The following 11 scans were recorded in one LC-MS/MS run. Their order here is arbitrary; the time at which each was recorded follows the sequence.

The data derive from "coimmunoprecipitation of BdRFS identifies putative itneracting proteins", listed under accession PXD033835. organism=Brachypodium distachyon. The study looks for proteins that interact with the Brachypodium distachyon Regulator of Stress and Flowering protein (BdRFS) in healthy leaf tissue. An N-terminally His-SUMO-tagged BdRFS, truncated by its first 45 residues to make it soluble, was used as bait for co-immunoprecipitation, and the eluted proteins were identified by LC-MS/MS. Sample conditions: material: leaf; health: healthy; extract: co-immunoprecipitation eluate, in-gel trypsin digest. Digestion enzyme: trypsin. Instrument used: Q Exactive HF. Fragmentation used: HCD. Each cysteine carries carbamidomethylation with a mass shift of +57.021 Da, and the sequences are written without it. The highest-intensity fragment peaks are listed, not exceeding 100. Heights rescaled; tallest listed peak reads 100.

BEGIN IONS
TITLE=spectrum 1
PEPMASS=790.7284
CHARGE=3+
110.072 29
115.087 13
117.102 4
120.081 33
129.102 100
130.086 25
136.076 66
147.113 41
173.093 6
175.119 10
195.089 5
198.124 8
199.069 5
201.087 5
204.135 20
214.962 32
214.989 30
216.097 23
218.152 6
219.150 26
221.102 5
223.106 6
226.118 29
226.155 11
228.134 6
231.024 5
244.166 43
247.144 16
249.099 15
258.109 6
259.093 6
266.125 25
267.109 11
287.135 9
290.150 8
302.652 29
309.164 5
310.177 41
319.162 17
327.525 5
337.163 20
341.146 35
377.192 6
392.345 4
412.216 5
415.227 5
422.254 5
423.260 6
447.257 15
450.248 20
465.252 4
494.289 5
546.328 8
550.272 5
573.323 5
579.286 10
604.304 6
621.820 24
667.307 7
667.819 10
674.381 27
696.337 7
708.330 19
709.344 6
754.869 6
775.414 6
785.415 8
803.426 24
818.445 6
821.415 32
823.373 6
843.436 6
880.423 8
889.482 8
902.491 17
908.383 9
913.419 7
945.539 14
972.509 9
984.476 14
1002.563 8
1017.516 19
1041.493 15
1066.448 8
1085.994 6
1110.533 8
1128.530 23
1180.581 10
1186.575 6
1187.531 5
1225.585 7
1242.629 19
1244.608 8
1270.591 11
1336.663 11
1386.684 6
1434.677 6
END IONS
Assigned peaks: y1 +K (147.113) | y2 +G (204.135) | y3 +D (319.162) | y4 +K (447.257) | y5 +V (546.328) | y7 +GA (674.381) | y8 +E (803.426) | y9 +V (902.491) | y10 +D (1017.516) | y12 +PQ (1242.629) | y12++ (621.820) | y14 +GS (1386.684) | b3 +AGH (266.125) | b4 +A (337.163) | b5 +I (450.248) | b6 +E (579.286) | b6++ (290.150) | b7 +E (708.330) | b8 +L (821.415) | b9 +Y (984.476) | b10 +G (1041.493) | b11 +S (1128.530) | b12 +P (1225.585) | y1-H2O (129.102) | y1-NH3 (130.086) | y8-H2O (785.415) | b11-H2O (1110.533) | a5 (422.254) | internal GH (195.089) | internal PQ-CO (198.124) | internal PQ (226.118) | internal GAV (228.134) | internal EGA (258.109) | internal EE (259.093) | internal PQD (341.146) | imm(H) (110.072) | imm(Y) (136.076)
Ranked matches: {"AGHAIEELYGSPQDVEGAVKDGK": "very strong, 99%"}
Elution time: 17.4 minutes

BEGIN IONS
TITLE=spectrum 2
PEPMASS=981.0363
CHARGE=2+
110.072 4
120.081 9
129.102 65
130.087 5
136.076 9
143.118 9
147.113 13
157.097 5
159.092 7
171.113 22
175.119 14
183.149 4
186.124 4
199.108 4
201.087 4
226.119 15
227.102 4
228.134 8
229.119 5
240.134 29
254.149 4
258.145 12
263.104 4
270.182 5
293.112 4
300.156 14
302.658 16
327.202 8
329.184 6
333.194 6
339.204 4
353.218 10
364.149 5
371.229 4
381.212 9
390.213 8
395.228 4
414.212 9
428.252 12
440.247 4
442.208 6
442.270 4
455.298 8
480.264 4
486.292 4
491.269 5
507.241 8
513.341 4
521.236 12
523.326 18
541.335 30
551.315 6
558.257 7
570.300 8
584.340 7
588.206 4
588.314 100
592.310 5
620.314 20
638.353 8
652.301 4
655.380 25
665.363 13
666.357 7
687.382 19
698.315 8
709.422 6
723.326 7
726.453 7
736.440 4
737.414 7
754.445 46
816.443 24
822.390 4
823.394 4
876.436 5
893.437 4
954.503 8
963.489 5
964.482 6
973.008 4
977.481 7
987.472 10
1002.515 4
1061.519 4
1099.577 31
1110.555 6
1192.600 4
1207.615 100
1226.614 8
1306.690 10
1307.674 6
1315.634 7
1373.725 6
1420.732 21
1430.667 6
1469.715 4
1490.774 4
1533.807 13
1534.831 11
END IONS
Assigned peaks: y1 +K (147.113) | y2 +W (333.194) | y3 +G (390.213) | y5 +PT (588.314) | y6 +V (687.382) | y8 +FE (963.489) | y9 +F (1110.555) | y10 +P (1207.615) | y11 +V (1306.690) | y12 +N (1420.732) | y13 +L (1533.807) | b2 +VA (171.113) | b3 +E (300.156) | b4 +K (428.252) | b5 +L (541.335) | b6 +N (655.380) | b7 +V (754.445) | y1-H2O (129.102) | y1-NH3 (130.087) | y5-H2O (570.300) | b5-H2O (523.326) | b6-NH3 (638.353) | b7-H2O (736.440) | b7-NH3 (737.414) | a2 (143.118) | a5 (513.341) | a7 (726.453) | internal PT (199.108) | internal AE (201.087) | internal LN (228.134) | internal EV (229.119) | internal EK-H2O (240.134) | internal EK (258.145) | internal LNV (327.202) | internal AEK (329.184) | internal EKL-H2O (353.218) | internal EKL (371.229) | internal PTGW (442.208) | internal KLNV (455.298) | internal VPFF (491.269) | internal PFFE (521.236) | imm(F) (120.081) | imm(W) (159.092)
Ranked matches: {"VAEKLNVPFFEVPTGWK": "very strong, 99%"}
Elution time: 29.0 minutes

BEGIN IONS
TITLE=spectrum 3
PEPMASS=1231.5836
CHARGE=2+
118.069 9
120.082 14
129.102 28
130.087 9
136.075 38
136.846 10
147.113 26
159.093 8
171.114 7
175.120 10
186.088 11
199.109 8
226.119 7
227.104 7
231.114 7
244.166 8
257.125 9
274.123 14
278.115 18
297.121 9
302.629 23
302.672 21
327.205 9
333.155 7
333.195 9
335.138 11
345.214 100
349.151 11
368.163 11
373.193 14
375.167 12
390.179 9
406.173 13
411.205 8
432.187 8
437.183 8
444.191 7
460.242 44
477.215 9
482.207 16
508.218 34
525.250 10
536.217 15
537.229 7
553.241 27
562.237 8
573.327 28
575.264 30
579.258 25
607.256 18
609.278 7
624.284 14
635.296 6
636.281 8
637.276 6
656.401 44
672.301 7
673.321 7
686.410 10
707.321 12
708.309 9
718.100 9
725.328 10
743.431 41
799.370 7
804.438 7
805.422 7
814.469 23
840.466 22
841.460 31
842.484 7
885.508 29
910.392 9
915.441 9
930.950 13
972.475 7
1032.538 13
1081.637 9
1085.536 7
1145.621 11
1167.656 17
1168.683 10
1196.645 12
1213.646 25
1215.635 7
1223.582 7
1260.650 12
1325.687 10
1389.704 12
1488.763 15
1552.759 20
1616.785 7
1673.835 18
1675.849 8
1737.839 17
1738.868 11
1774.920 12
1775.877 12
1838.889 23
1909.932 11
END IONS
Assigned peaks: y1 +K (147.113) | y3 +PT (345.214) | y4 +D (460.242) | y5 +I (573.327) | y6 +I (686.410) | y7 +G (743.431) | y8 +A (814.469) | y9 +A (885.508) | y10 +M(+15.99) (1032.538) | y11 +L (1145.621) | y12 +D (1260.650) | y13 +E (1389.704) | y14 +Y (1552.759) | y16 +GQ (1737.839) | y17 +T (1838.889) | y18 +A (1909.932) | b3 +FGY (368.163) | b4 +N (482.207) | b5 +A (553.241) | b6 +A (624.284) | b7 +T (725.328) | y1-H2O (129.102) | y1-NH3 (130.087) | y3-H2O (327.205) | y14-CH4SO (1488.763) | y16-CH4SO (1673.835) | b5-NH3 (536.217) | b6-NH3 (607.256) | b7-H2O (707.321) | b7-NH3 (708.309) | a5 (525.250) | internal GI (171.114) | internal NA (186.088) | internal PT (199.109) | internal NAA (257.125) | internal YN (278.115) | internal GYN (335.138) | internal YNA (349.151) | internal GYNA (406.173) | imm(F) (120.082) | imm(Y) (136.075)
Ranked matches: {"FGYNAATGQYEDLM(+15.99)AAGIIDPTK": "very strong, 99%"}
Elution time: 25.8 minutes

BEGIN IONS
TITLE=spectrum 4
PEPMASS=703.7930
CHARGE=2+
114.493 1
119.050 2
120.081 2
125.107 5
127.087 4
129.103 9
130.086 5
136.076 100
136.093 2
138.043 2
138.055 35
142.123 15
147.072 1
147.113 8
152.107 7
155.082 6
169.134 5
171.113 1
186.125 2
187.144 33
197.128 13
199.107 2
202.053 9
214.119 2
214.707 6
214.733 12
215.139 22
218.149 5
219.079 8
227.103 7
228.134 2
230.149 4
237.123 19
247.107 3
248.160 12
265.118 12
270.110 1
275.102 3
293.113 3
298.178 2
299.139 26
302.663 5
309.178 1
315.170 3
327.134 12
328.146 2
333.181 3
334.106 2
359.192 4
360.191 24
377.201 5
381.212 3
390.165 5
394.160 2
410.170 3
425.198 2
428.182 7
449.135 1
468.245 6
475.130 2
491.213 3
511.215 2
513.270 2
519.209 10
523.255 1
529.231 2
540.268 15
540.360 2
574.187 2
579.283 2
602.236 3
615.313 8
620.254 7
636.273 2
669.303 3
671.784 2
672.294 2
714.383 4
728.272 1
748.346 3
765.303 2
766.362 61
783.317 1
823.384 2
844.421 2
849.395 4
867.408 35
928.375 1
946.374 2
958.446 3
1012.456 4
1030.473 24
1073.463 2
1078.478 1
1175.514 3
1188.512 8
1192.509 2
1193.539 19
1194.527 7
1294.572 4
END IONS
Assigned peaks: y1 +K (147.113) | y2 +A (218.149) | y3 +Y (381.212) | y4 +S (468.245) | y5 +F (615.313) | y6 +V (714.383) | y8 +DE (958.446) | y9 +D (1073.463) | y10 +D (1188.512) | b2 +AM(+15.99) (219.079) | b3 +D (334.106) | b4 +D (449.135) | y1-H2O (129.103) | y1-NH3 (130.086) | b2-CH4SO (155.082) | b3-CH4SO (270.110) | b7-CH4SO (728.272) | internal DDDE (475.130) | internal DEVF (491.213) | imm(F) (120.081) | imm(Y) (136.076)
Ranked matches: {"AM(+15.99)DDDEVFSYAK": "very strong, 99%"}
Likely co-fragmented peptide: LTYYTPEYETK, 2+, precursor 704.34. Ions: b2 (215.139) | y2 (248.160) | y3 (377.201) | y4 (540.268) | y5 (669.303) | y6 (766.362) | y7 (867.408) | y8 (1030.473) | y9 (1193.539)
Elution time: 16.1 minutes

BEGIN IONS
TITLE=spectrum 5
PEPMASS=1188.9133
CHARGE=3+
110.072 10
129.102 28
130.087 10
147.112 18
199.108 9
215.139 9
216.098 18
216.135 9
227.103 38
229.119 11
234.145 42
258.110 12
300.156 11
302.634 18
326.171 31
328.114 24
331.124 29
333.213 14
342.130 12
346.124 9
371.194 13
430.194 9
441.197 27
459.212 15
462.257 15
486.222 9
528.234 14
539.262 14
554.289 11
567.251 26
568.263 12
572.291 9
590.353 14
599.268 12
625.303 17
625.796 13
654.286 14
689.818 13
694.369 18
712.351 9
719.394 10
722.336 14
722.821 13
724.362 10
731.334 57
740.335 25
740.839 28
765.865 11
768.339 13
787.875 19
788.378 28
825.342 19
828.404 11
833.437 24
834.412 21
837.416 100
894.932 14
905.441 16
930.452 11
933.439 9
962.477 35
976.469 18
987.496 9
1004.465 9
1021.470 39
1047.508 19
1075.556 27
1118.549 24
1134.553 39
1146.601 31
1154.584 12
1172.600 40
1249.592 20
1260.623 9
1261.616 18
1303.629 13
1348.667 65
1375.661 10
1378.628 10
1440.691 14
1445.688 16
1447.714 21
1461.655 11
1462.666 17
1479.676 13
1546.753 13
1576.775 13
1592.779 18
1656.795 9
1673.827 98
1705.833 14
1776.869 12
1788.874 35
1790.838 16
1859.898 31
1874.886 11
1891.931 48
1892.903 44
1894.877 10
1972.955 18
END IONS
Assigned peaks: y1 +K (147.112) | y2 +S (234.145) | y3 +V (333.213) | y4 +E (462.257) | y5 +K (590.353) | y6 +E (719.394) | y7 +N (833.437) | y8 +E (962.477) | y9 +I (1075.556) | y10 +A (1146.601) | y11 +D (1261.616) | y12 +S (1348.667) | y13 +V (1447.714) | y13++ (724.362) | y14 +E (1576.775) | y15 +P (1673.827) | y15++ (837.416) | y16 +D (1788.874) | y16++ (894.932) | y17 +A (1859.898) | y17++ (930.452) | y18 +L (1972.955) | b2 +SQ (216.098) | b3 +D (331.124) | b4 +V (430.194) | b5 +H (567.251) | b6 +S (654.286) | b7 +N (768.339) | b8 +G (825.342) | b10 +PV (1021.470) | b11 +L (1134.553) | b12 +D (1249.592) | b12++ (625.303) | b13 +E (1378.628) | b13++ (689.818) | b14 +T (1479.676) | b14++ (740.335) | b15 +I (1592.779) | b16 +L (1705.833) | b17 +A (1776.869) | b18 +D (1891.931) | y1-H2O (129.102) | y1-NH3 (130.087) | y2-H2O (216.135) | y15-NH3 (1656.795) | y15-H2O++ (828.404) | b14-H2O (1461.655) | b14-NH3 (1462.666) | b14-H2O++ (731.334) | b15-H2O++ (787.875) | b15-NH3++ (788.378) | b18-NH3 (1874.886) | a5 (539.262) | internal PE-CO (199.108) | internal TI (215.139) | internal PE (227.103) | internal LD (229.119) | internal LAD (300.156) | internal PEV (326.171) | internal DET-H2O (328.114) | internal DPE (342.130) | internal DET (346.124) | internal DPEV (441.197) | internal LDET (459.212) | internal IENE (486.222) | internal PEVSD (528.234) | internal PEVSDA (599.268) | imm(H) (110.072) | b14++ isotope (740.839)
Ranked matches: {"SQDVHSNGPVLDETILADPEVSDAIENEKEVSK": "very strong, 99%"}
Elution time: 23.7 minutes

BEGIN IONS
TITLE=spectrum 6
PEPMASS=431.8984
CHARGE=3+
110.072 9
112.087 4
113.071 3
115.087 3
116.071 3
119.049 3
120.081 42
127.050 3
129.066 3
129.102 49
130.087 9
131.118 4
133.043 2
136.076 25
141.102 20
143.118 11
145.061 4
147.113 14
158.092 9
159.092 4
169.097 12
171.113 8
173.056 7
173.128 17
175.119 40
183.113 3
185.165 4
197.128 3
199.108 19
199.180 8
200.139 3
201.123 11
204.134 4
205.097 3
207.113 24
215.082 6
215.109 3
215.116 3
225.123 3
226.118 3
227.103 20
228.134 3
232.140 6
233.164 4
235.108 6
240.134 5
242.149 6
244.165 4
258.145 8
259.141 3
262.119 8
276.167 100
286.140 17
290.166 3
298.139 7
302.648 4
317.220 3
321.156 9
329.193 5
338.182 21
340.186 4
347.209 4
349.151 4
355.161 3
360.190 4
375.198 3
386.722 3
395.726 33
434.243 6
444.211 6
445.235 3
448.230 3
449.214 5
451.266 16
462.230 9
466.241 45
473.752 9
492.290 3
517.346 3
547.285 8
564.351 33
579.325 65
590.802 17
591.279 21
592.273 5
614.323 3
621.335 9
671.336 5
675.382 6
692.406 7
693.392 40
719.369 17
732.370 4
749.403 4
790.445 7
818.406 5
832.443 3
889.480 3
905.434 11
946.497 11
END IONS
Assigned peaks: y1 +R (175.119) | y2 +T (276.167) | y5 +EAD (591.279) | y6 +K (719.369) | y6++ (360.190) | y8 +GL (889.480) | y9 +G (946.497) | y9++ (473.752) | y10++ +F (547.285) | y11++ +S (590.802) | b2 +IS (201.123) | b5 +FGG (462.230) | y1-NH3 (158.092) | y2-NH3 (259.141) | b2-H2O (183.113) | a2 (173.128) | a5 (434.243) | internal GGL (228.134) | internal FGG (262.119) | internal SFGG (349.151) | internal KEAD (444.211) | imm(R-NH3) (112.087) | imm(F) (120.081)
Ranked matches: {"ISFGGLKEADTR": "very strong, 99%"}
Elution time: 13.1 minutes

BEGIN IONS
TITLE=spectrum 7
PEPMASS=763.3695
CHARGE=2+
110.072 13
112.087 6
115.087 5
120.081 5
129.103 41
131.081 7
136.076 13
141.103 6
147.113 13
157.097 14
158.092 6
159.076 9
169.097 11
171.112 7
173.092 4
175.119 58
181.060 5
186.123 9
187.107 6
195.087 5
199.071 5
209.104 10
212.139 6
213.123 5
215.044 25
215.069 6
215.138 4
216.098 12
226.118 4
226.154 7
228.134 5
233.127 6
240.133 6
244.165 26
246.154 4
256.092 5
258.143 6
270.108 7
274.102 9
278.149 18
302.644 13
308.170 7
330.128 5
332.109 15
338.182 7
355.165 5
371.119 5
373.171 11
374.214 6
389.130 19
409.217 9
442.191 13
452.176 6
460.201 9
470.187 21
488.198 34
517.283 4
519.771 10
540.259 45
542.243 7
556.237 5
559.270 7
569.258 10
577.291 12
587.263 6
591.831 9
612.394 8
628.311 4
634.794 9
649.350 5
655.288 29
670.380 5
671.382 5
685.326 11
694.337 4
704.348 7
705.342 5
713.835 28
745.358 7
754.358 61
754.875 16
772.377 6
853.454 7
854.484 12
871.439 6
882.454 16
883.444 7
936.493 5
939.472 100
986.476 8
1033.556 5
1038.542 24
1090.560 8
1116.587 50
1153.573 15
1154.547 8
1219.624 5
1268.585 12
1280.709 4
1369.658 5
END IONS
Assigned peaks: y1 +R (175.119) | y2 +Y (338.182) | y3 +A (409.217) | y4 +M (540.259) | y5 +D (655.288) | y6 +V (754.358) | y7 +K (882.454) | y8 +G (939.472) | y9 +V (1038.542) | y9++ (519.771) | y10 +D (1153.573) | y10++ (577.291) | y11 +D (1268.585) | y11++ (634.794) | y12 +T (1369.658) | y12++ (685.326) | y13++ +G (713.835) | b2 +VG (157.097) | b3 +T (258.143) | b4 +D (373.171) | b5 +D (488.198) | b6 +V (587.263) | b8 +GK (772.377) | b9 +V (871.439) | b10 +D (986.476) | b11++ +M (559.270) | y1-NH3 (158.092) | b3-H2O (240.133) | b4-H2O (355.165) | b5-H2O (470.187) | b6-H2O (569.258) | b9-H2O (853.454) | a2 (129.103) | a5 (460.201) | internal GT-CO (131.081) | internal GT (159.076) | internal GK (186.123) | internal GTD-H2O (256.092) | internal GTD (274.102) | internal DDV (330.128) | internal TDD (332.109) | internal GTDD (389.130) | imm(R-NH3) (112.087) | imm(Y) (136.076)
Ranked matches: {"VGTDDVGKVDMAYR": "very strong, 99%"}
Elution time: 12.5 minutes

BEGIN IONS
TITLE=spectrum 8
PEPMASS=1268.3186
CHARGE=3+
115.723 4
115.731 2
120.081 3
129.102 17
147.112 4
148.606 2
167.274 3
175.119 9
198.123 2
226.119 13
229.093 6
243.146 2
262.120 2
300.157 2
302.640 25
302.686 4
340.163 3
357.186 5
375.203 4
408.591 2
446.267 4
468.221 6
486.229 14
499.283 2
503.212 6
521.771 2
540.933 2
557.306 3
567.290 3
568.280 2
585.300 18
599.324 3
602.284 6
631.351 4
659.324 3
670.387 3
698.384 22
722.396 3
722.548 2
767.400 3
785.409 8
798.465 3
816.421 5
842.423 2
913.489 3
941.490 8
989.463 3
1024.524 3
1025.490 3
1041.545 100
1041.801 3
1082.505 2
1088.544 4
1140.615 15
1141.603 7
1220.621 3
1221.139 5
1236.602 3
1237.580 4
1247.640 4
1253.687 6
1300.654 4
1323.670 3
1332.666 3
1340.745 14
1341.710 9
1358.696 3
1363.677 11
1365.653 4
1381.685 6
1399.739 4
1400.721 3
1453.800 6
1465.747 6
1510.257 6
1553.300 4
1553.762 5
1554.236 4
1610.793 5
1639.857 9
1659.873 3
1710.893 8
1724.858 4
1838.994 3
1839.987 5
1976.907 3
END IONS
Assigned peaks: y1 +R (175.119) | y4 +SLA (446.267) | y6 +GQ (631.351) | y8 +GQ (816.421) | y10 +PQ (1041.545) | y11 +V (1140.615) | y12 +L (1253.687) | y13 +S (1340.745) | y14 +L (1453.800) | y16 +GE (1639.857) | y17 +A (1710.893) | y18 +K (1838.994) | y23++ (1220.621) | y29++ (1553.300) | b3 +GGN (229.093) | b4 +K (357.186) | b5 +E (486.229) | b6 +V (585.300) | b7 +L (698.384) | b8 +S (785.409) | b9 +G (842.423) | b10 +V (941.490) | b11 +M(+15.99) (1088.544) | b13 +FQ (1363.677) | b26++ (1381.685) | y5-NH3 (557.306) | y10-NH3 (1024.524) | b4-NH3 (340.163) | b5-H2O (468.221) | b6-H2O (567.290) | b6-NH3 (568.280) | b8-H2O (767.400) | b25-NH3++ (1323.670) | a7 (670.387) | internal QP-CO (198.123) | internal QP (226.119) | internal NK (243.146) | internal PFEE (503.212) | imm(F) (120.081) | y18 isotope (1839.987)
Ranked matches: {"GGNKEVLSGVM(+15.99)FQPFEEVKAGELSLVPQGQGQSLAR": "very strong, 99%"}
Elution time: 27.6 minutes

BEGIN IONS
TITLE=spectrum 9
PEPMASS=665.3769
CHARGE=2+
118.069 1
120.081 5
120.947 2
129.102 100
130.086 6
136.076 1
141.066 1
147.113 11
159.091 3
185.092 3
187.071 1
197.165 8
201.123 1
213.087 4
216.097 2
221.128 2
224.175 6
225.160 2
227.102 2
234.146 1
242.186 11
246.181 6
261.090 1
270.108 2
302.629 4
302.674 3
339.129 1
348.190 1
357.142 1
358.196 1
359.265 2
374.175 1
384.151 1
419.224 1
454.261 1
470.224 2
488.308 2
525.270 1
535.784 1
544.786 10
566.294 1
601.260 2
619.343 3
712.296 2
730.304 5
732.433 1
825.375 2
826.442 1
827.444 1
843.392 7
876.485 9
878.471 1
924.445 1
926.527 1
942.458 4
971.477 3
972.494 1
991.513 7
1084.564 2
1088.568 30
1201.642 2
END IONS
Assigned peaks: y1 +K (147.113) | y2 +V (246.181) | y3 +I (359.265) | y4 +E (488.308) | y5 +M (619.343) | y6 +L (732.433) | y8 +GS (876.485) | y9 +D (991.513) | y10 +P (1088.568) | y10++ (544.786) | y11 +L (1201.642) | b2 +KL (242.186) | b4 +PD (454.261) | b9 (971.477) | b10 +I (1084.564) | y1-H2O (129.102) | y1-NH3 (130.086) | y10-H2O++ (535.784) | b2-H2O (224.175) | b2-NH3 (225.160) | internal PDG (270.108) | internal PDGS (357.142) | internal LME (374.175) | internal PDGSL (470.224)
Ranked matches: {"KLPDGSLMEIVK": "very strong, 99%"}
Likely co-fragmented peptide: ADSQVFLFANSK, 2+, precursor 663.84. Ions: b2 (187.071) | y2 (234.146) | y3 (348.190) | y4 (419.224) | y5 (566.294) | y7 (826.442)
Elution time: 21.2 minutes

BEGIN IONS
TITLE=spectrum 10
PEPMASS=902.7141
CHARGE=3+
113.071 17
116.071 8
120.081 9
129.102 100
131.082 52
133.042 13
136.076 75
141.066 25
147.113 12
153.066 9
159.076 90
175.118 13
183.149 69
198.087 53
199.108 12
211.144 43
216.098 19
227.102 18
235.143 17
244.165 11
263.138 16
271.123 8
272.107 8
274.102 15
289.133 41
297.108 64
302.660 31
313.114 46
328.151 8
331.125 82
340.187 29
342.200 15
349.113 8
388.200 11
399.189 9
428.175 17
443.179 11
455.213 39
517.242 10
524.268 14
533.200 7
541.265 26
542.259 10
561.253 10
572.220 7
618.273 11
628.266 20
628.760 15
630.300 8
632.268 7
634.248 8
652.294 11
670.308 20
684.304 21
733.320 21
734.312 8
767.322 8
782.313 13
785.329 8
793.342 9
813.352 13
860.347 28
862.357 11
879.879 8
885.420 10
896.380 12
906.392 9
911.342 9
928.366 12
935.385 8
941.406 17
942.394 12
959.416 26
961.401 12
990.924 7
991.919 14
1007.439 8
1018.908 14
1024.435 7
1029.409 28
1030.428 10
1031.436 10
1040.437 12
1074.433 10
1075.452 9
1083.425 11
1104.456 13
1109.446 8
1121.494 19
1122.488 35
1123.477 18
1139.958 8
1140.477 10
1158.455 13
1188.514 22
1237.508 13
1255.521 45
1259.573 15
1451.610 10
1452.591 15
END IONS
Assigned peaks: y2 +YD (297.108) | y4 +KV (524.268) | y5 +C (684.304) | y6 +E (813.352) | y7 +D (928.366) | y8 +T (1029.409) | y9 +E (1158.455) | y10 +P (1255.521) | y10++ (628.266) | y14++ (879.879) | y15++ +Y (961.401) | y16++ +D (1018.908) | y17++ +E (1083.425) | y18++ +L (1139.958) | y19++ +P (1188.514) | b2 +GT (159.076) | b3 +G (216.098) | b4 +D (331.125) | b5 +P (428.175) | b6 +L (541.265) | b7 +E (670.308) | b8 +D (785.329) | b13 (1451.610) | y7-NH3 (911.342) | y10-H2O (1237.508) | y12-H2O (1452.591) | y17-H2O++ (1074.433) | b2-H2O (141.066) | b3-H2O (198.087) | b4-H2O (313.114) | b7-H2O (652.294) | b8-H2O (767.322) | a2 (131.082) | internal PL-CO (183.149) | internal PE-CO (199.108) | internal PL (211.144) | internal PE (227.102) | internal VY-CO (235.143) | internal VY (263.138) | internal TGD (274.102) | internal CK (289.133) | internal PET (328.151) | internal PLE (340.187) | internal CKV (388.200) | internal PETD (443.179) | internal DPLE (455.213) | internal ECKV (517.242) | internal DECK (533.200) | internal PETDE (572.220) | internal PLEDY (618.273) | imm(C(cam)) (133.042) | imm(Y) (136.076)
Ranked matches: {"GTGDPLEDYCKTNPETDECKVYD": "very strong, 99%"}
Elution time: 17.4 minutes

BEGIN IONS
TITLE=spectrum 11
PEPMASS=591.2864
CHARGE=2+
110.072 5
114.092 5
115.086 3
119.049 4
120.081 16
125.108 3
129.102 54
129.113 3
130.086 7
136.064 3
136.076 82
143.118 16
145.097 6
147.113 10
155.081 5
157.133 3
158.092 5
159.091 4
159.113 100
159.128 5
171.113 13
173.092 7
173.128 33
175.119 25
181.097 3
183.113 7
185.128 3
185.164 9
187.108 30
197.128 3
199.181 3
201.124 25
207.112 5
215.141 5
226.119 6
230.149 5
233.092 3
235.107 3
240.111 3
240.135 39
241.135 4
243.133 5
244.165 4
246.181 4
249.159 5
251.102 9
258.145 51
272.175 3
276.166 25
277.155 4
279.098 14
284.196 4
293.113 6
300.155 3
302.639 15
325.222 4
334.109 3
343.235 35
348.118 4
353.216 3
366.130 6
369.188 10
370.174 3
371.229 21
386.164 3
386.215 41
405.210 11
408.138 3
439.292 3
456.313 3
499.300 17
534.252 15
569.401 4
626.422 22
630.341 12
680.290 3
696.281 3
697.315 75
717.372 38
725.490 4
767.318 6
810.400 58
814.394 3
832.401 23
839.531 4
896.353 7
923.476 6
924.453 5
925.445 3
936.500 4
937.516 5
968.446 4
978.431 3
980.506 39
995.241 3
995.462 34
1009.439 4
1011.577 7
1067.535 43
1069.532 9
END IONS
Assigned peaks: y1 +R (175.119) | y3 +PN (386.215) | y4 +L (499.300) | y5 +M (630.341) | y6 +S (717.372) | y7 +D (832.401) | y8 +Y (995.462) | b2 +SV (187.108) | y1-NH3 (158.092) | y3-NH3 (369.188) | y7-H2O (814.394) | y8-NH3 (978.431) | a2 (159.113) | internal DSM (334.109) | internal YDS-H2O (348.118) | internal YDS (366.130) | imm(R) (129.113) | imm(Y) (136.076)
Ranked matches: {"SVYDSMLPNR": "very strong, 99%"}
Likely co-fragmented peptide: ISGLIYEETR, 2+, precursor 590.82. Ions: b2 (201.124) | b3 (258.145) | y2 (276.166) | b4 (371.229) | y3 (405.210) | y4 (534.252) | y5 (697.315) | y6 (810.400) | y8 (980.506) | y9 (1067.535)
Elution time: 17.0 minutes